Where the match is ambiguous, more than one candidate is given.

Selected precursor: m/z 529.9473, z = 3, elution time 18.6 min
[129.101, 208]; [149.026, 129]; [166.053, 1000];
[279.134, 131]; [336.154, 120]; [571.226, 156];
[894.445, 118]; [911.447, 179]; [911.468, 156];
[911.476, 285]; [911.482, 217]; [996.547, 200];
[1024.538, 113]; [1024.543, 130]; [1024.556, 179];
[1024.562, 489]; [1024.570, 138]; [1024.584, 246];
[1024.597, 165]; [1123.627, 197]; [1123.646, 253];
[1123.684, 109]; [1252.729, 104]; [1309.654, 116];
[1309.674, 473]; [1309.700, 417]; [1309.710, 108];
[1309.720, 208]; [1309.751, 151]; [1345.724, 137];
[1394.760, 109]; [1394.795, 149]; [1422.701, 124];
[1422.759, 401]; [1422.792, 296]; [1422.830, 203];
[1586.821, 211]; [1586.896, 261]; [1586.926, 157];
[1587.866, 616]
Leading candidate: KVIHDNFGIVEGLM[Oxidation] [0.90]
Modified residues: oxidation on M14
Formula: C71H114N18O21S
Theoretical neutral mass: 1586.8127 Da
Cleavages seen: 6 of 13
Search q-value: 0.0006
Source protein: Glyceraldehyde-3-phosphate dehydrogenase (GAPDH, P04406)
Organism: Homo sapiens
Precursor neutral mass: 1586.820 Da
Marked peaks:
ion	m/z
y1	166.053
y2	279.134
y3	336.154
b8-17	894.445
b8	911.476
b9	1024.556
b10	1123.627
b12	1309.700
b13	1422.759

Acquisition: Sample source (organism): Homo sapiens. The peptides went into the measurement without being digested by a protease. Instrument: TripleTOF 5600.